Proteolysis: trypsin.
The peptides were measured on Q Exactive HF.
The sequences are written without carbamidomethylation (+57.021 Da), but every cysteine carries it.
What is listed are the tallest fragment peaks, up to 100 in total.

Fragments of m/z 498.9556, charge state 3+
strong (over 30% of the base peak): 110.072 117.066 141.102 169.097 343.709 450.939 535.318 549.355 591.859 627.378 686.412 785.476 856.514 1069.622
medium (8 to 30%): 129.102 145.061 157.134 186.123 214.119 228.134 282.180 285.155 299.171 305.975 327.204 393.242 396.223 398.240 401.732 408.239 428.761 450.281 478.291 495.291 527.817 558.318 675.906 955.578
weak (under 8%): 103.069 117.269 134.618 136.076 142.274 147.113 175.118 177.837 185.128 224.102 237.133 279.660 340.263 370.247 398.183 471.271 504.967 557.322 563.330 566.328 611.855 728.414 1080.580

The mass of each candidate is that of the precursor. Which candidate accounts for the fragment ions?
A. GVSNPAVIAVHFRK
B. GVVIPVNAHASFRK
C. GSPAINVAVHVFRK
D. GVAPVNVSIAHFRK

C

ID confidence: 99%
Matched peaks: 147.113 is y1; 450.281 is y3; 549.355 is y4; 686.412 is y5; 343.709 is y5++; 785.476 is y6; 393.242 is y6++; 856.514 is y7; 428.761 is y7++; 955.578 is y8; 478.291 is y8++; 1069.622 is y9; 535.318 is y9++; 591.859 is y10++; 627.378 is y11++; 675.906 is y12++; 450.939 is y12+++; 145.061 is b2; 129.102 is y1-H2O; 224.102 is b3-H2O; 117.066 is a2; 214.119 is a3; 141.102 is int. PA-CO; 157.134 is int. AI-CO; 169.097 is int. PA; 185.128 is int. AI; 228.134 is int. IN; 237.133 is int. VH; 282.180 is int. PAI; 285.155 is int. NVA; 299.171 is int. AIN; 327.204 is int. INV; 396.223 is int. PAIN; 398.240 is int. AINV; 495.291 is int. PAINV; 566.328 is int. PAINVA; 110.072 is immonium H